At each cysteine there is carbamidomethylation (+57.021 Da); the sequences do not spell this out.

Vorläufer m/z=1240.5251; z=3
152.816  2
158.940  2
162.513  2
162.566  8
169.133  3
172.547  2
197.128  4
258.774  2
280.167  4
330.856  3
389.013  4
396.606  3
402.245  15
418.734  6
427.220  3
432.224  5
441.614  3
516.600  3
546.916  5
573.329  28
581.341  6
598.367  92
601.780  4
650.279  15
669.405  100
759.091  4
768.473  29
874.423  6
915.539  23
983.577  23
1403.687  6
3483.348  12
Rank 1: AVNFIEEAMQIDS[Phospho]ENGEDEDDDEEFVAPVINR - 90%
Modifications: phosphorylation on S13 | Formula: C153H232N39O65PS | Calculated monoisotopic mass: 3718.5506 Da | Error: +0.8 ppm | Share of listed intensity explained: 67% | Bond coverage: 8 of 31 | Source protein: cAMP-dependent protein kinase type II-beta regulatory subunit (prkar2b, A0A6P6JFF1) | Location: 62-93 | Neutral mass: 3718.553 Da | Order not fixed by the main ion series: A1-F4, I5-A8, M9-D20, D21-E24, P28-V29, I30-R32
Annotation:
152.816  2 (n/a)
158.940  2 (n/a)
162.513  2 (n/a)
162.566  8 (n/a)
169.133  3 (int PV-CO)
172.547  2 (n/a)
197.128  4 (int PV)
258.774  2 (n/a)
280.167  4 (n/a)
330.856  3 (n/a)
389.013  4 (n/a)
396.606  3 (n/a)
402.245  15 (y3)
418.734  6 (n/a)
427.220  3 (n/a)
432.224  5 (b4)
441.614  3 (n/a)
516.600  3 (n/a)
546.916  5 (n/a)
573.329  28 (n/a)
581.341  6 (y5-NH3)
598.367  92 (y5)
601.780  4 (n/a)
650.279  15 (n/a)
669.405  100 (y6)
759.091  4 (n/a)
768.473  29 (y7)
874.423  6 (b8)
915.539  23 (y8)
983.577  23 (n/a)
1403.687  6 (y12)
3483.348  12 (n/a)

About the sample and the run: The sample was taken from Carassius carassius. The sample: material: brain; extract: phosphopeptides (TiO2 enrichment). Peptides were generated by digestion with trypsin. Tandem mass spectra were obtained on Q Exactive.